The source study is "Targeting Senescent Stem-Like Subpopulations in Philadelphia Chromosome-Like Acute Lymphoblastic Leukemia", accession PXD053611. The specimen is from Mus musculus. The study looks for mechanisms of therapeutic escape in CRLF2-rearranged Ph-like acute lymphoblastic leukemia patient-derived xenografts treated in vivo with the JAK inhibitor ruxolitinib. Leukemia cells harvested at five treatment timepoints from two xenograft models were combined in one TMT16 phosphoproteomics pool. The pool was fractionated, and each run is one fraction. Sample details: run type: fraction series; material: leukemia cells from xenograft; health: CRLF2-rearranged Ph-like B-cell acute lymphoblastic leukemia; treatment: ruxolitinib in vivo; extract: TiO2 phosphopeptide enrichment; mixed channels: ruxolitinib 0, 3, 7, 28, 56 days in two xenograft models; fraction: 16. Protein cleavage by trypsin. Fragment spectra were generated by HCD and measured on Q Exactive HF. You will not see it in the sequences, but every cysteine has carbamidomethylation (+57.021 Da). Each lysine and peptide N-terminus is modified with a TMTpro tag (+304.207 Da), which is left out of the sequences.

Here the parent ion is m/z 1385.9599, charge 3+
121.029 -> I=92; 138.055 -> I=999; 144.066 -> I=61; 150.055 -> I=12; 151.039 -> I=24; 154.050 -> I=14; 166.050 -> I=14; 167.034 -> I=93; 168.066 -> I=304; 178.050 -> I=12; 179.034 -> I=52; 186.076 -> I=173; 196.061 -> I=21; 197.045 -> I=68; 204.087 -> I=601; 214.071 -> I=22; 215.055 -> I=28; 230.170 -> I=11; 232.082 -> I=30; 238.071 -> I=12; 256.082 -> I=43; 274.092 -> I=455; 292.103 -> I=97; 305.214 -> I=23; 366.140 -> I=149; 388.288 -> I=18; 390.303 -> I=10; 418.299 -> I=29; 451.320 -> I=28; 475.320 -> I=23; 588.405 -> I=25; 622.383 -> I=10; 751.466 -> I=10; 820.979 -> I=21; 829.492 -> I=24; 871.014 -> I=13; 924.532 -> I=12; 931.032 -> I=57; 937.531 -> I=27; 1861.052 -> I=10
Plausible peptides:
* LGIYADVGN[Glycan:HexNAc4Hex5NeuAc3]K isolated at M+2 (0.90)
Mods: an N-glycan of composition HexNAc4Hex5NeuAc3 on N9; Backbone bonds with an ion: 7 of 9; From protein: Alpha-galactosidase A (Gla, P51569); Protein positions: 131-140; Protein's organism: Mus musculus; Residues whose order the peaks leave open: A5-D6, G8-N9
Peak assignments: 451.320 (y1), 622.383 (y3), 418.299 (b1), 475.320 (b2), 588.405 (b3), 751.466 (b4), 937.531 (b6), 390.303 (a1), 138.055 (HexNAc fragment), 144.066 (HexNAc fragment), 168.066 (HexNAc-2H2O), 186.076 (HexNAc-H2O), 204.087 (HexNAc), 274.092 (NeuAc-H2O), 292.103 (NeuAc), 366.140 (HexHexNAc), 829.492 (Y0²⁺), 931.032 (Y1²⁺), 1861.052 (Y1), 305.214 (intact tag)